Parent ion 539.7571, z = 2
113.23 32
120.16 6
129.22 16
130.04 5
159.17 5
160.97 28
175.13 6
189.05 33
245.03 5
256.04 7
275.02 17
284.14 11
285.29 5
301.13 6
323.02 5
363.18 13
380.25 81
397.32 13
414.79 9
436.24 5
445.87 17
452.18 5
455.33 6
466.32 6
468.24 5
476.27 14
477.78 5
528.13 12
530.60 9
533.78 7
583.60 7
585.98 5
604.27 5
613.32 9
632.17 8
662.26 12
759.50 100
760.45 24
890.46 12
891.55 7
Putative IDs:
1. GMMPWISEK	0.99
Formula: C48H75N11O13S2; Precursor mass error: +0.9 ppm; Matched intensity: 61%; Bonds covered: 5 of 8; From protein: Ketol-acid reductoisomerase (NADP(+)) (ilvC, A9VZF3); Protein positions: 323-331
Ion assignments: 363.18 = y3, 476.27 = y4, 662.26 = y5, 759.50 = y6, 380.25 = y6 2+, 890.46 = y7, 445.87 = y7 2+, 189.05 = b2, 160.97 = a2, 530.60 = parent-H2O 2+, 159.17 = immonium W, 760.45 = y6 M+1, 891.55 = y7 M+1

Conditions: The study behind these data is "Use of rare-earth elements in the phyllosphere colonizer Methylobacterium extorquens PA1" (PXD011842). Source organism: Methylorubrum extorquens PA1. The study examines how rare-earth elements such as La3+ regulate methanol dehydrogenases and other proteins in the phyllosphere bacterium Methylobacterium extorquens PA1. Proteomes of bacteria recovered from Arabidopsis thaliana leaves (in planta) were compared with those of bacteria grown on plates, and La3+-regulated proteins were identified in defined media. Recorded for this sample: strain: PA1; material: bacterial cells; setting: in planta (Arabidopsis thaliana phyllosphere). Protein digestion was performed with trypsin. Peptides were fragmented with HCD and the spectra were recorded on Orbitrap Fusion. Expect fragment mass errors of up to 0.5 m/z.